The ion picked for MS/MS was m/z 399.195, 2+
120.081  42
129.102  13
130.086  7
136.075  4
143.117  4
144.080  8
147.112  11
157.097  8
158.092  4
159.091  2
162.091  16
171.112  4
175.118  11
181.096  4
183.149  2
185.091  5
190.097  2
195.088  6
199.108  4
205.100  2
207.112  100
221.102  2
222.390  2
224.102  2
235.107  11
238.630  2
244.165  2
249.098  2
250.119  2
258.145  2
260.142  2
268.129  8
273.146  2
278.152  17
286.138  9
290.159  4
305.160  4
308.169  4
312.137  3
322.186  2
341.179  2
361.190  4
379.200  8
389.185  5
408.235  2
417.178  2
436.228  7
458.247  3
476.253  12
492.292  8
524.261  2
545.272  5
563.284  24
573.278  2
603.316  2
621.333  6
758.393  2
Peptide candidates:
1. SFSPTMK (confidence 0.99)
Chemical formula: C35H56N8O11S | Calculated monoisotopic mass: 796.3789 Da | Explained intensity: 70% | Backbone bonds with an ion: 5 of 6 | Protein match: Protein strawberry notch homolog 1 (Sbno1, Q689Z5) | Residues: 210-216 | Taxon: Mus musculus | Precursor neutral mass: 796.375 Da | Order not shown by the fragments: S1-F2
What each peak is:
120.081 → F immonium
129.102 → y1-H2O
130.086 → y1-NH3
147.112 → y1
157.097 → int. SP-CO
171.112 → int. PT-CO
181.096 → int. PT-H2O
185.091 → int. SP
199.108 → int. PT
207.112 → a2
235.107 → b2
238.630 → y4++
260.142 → y2-H2O
268.129 → int. SPT-H2O
278.152 → y2
286.138 → int. SPT
361.190 → y3-H2O
379.200 → y3
417.178 → int. SPTM
476.253 → y4
545.272 → y5-H2O
563.284 → y5

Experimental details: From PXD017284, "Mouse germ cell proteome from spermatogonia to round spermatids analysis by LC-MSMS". The sample was prepared from Mus musculus. Conditions of this sample: material: male germ cells; fraction: fraction 3. The digestion used trypsin. Mass spectrometer: Q Exactive HF. Fragmentation method: HCD.